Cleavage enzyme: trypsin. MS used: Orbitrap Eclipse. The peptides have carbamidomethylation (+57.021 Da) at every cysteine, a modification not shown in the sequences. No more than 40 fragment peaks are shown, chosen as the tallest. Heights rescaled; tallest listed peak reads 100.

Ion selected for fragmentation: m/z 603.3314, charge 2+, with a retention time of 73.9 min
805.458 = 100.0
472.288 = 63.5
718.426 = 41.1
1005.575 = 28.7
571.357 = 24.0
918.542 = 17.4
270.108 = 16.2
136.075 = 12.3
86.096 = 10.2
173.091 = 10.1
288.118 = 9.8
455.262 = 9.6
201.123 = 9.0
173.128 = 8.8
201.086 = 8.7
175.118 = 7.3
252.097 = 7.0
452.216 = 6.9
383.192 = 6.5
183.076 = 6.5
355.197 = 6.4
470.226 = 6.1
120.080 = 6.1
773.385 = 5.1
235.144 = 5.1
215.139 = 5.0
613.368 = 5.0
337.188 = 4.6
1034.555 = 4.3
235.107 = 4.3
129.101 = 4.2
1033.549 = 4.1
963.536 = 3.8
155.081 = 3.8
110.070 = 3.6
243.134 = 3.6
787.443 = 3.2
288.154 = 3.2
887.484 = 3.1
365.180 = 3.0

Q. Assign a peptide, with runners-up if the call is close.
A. EASLSFVPLSR
How sure: high, 99%

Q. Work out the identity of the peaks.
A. 86.096 (immonium L/I); 120.080 (immonium F); 173.091 (a2); 173.128 (internal-SL-CO); 175.118 (y1); 183.076 (b2-H2O); 201.086 (b2); 201.123 (internal-SL); 235.107 (internal-SF); 270.108 (b3-H2O); 288.118 (b3); 288.154 (internal-SLS); 383.192 (b4-H2O); 455.262 (y4-NH3); 470.226 (b5-H2O); 472.288 (y4); 571.357 (y5); 718.426 (y6); 787.443 (y7-H2O); 805.458 (y7); 918.542 (y8); 1005.575 (y9)